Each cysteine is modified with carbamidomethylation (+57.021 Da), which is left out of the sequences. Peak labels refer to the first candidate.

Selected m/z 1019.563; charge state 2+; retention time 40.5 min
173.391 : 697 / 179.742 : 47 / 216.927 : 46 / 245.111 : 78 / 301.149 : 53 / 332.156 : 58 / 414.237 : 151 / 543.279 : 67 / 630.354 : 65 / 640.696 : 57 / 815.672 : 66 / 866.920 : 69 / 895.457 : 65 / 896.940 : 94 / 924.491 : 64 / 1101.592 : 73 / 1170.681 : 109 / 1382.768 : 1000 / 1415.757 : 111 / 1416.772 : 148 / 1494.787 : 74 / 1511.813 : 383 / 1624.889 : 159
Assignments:
y6 630.354
y12 1170.681
y14 +PD 1382.768
y15 +E 1511.813
y16 +I 1624.889
b4 301.149
b5 +L 414.237
y15-NH3 1494.787
Assignment: ASAALIEPDGTAVIVGGDLLR
Est. probability: 90%
Mods: none
Elemental formula: C89H152N24O30
Matched intensity: 53%
Backbone bonds with an ion: 6 of 20
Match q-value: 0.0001
Species: Ferrimicrobium acidiphilum

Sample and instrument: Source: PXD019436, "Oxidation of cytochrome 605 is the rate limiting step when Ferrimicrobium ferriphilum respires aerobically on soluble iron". Taxonomy: Ferrimicrobium acidiphilum DSM 19497. The sample: run type: fraction series; strain: DSM 19497; material: cells; fraction: basic reverse phase fraction 10. Digestion protease: trypsin. Fragmentation: HCD; instrument: Orbitrap Fusion.